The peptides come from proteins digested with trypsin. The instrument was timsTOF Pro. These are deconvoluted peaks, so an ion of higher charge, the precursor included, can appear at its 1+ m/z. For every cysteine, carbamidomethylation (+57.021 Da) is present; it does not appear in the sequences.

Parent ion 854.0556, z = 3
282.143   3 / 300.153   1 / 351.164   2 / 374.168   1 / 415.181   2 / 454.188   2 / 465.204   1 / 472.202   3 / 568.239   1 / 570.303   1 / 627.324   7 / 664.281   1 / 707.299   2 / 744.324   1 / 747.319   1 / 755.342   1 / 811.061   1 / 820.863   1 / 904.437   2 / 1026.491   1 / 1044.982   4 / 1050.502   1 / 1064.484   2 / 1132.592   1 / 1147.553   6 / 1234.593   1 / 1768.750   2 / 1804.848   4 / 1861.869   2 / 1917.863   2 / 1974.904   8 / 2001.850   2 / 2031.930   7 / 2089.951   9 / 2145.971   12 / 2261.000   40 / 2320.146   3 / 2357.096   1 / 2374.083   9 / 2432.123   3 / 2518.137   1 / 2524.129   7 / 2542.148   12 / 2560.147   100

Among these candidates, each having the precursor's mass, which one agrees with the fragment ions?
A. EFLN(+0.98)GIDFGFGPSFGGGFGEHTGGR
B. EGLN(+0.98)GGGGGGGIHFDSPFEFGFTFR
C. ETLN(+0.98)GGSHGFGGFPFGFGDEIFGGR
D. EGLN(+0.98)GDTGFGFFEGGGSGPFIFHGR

EGLN(+0.98)GGGGGGGIHFDSPFEFGFTFR (B). Matching b and y ions: 0 for A, 15 for B, 0 for C and 7 for D.

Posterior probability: 99%
Fragment annotation: b3-H2O at 282.14 | b3 at 300.15 | PFE internal at 374.17 | b4 at 415.18 | b5-H2O at 454.19 | b5 at 472.20 | b7-H2O at 568.24 | y4 at 570.30 | y5 at 627.32 | b16 2+ at 707.30 | b17-NH3 2+ at 747.32 | y20 2+ at 1044.98 | y8 at 1050.50 | y9 at 1147.55 | y10 at 1234.59 | b19-H2O at 1768.75 | y18 at 1974.90 | y19 at 2031.93 | y21 at 2145.97 | y22 at 2261.00 | y23 at 2374.08 | parent at 2560.15